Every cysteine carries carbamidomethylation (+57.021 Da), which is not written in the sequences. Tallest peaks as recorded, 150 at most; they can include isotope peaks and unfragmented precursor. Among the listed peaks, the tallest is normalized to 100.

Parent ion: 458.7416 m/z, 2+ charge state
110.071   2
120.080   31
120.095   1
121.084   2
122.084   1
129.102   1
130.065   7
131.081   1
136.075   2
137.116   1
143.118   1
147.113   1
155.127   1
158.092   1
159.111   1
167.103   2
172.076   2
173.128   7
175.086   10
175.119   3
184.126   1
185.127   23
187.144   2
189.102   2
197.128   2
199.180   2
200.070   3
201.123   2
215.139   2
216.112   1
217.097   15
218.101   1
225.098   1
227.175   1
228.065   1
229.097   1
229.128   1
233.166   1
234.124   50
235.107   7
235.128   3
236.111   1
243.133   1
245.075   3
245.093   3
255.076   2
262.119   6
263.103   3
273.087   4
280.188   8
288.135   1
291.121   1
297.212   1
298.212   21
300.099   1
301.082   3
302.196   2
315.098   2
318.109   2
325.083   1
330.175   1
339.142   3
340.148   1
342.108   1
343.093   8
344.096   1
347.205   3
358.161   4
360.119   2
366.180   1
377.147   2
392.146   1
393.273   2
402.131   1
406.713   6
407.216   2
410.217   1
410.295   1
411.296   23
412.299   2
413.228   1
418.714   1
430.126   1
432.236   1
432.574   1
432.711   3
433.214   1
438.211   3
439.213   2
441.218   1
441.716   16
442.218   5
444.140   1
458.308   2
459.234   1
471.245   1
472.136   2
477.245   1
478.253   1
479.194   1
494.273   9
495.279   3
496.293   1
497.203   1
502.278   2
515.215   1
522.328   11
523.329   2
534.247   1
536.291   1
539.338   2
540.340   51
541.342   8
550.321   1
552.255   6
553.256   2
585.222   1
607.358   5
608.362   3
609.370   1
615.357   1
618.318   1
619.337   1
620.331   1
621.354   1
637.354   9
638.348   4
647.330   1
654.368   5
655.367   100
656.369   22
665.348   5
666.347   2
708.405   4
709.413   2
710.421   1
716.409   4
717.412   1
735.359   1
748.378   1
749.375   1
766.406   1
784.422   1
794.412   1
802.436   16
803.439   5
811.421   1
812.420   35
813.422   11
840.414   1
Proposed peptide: NFDEILR(+10.01) - 99%
Calculated mass: 915.4690 Da
Precursor error: -0.3 ppm
Backbone bonds with an ion: 6 of 6
Source protein: Peroxiredoxin-6 (PRDX6, P30041)
Organism: Homo sapiens
Order taken from the database: none
Marked peaks:
ion	m/z
Imm-F	120.08
Imm-F 13C	121.08
y1	185.13
IL-CO internal	199.18
EI-CO internal	215.14
IL internal	227.18
a2	234.12
FD-CO internal	235.11
a2 13C	235.13
FD-CO internal 13C	236.11
EI internal	243.13
b2-NH3	245.09
b2	262.12
FD internal	263.10
y2	298.21
DEI-H2O internal	340.15
DEI internal	358.16
b3-NH3	360.12
b3	377.15
FDE internal	392.15
y3	411.30
y3 13C	412.30
DEIL internal	471.25
y4-H2O	522.33
y4-H2O 13C	523.33
y4	540.34
y4 13C	541.34
y5-H2O	637.35
y5	655.37
y5 13C	656.37
y6-H2O	784.42
y6	802.44
y6 13C	803.44

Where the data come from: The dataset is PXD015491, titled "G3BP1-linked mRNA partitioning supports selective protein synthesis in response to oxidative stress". Sample origin: Homo sapiens. The proteins were cleaved with trypsin. For these measurements the instrument was Orbitrap Fusion Lumos and fragmentation was done by HCD.